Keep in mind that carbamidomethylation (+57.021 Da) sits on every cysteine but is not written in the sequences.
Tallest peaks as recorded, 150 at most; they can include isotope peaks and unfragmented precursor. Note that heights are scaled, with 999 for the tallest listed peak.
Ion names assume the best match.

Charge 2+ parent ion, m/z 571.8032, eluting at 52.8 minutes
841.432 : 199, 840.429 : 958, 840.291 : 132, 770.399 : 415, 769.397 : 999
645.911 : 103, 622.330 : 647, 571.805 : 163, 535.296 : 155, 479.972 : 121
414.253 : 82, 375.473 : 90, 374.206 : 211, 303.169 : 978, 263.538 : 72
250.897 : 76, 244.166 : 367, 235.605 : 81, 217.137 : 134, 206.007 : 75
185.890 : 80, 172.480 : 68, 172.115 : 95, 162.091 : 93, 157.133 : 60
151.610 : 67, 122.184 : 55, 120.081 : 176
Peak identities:
- y2 +PK, 244.166
- y5 +GPH, 535.296
- y6 +S, 622.330
- y7 +F, 769.397
- y8 +A, 840.429
- b2 +[Acetyl]-FL, 303.169
- b3 +A, 374.206
- a1, 162.091
- parent²⁺, 571.805
- immonium F, 120.081
- y7 13C, 770.399
- y8 13C, 841.432
Likeliest peptide: [Acetyl]-FLAFSGPHPK
Match confidence: confident
Modified residues: acetylation on the N-terminus | Formula: C56H79N13O13 | Calculated monoisotopic mass: 1141.5920 Da | Mass error: -0.2 ppm | Explained intensity: 79% | Source protein: Dual specificity protein phosphatase CDC14A (CDC14A, Q9UNH5) | Neutral mass: 1141.592 Da

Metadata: The sample was sourced from Homo sapiens. Digest: trypsin. The spectra were recorded with HCD fragmentation.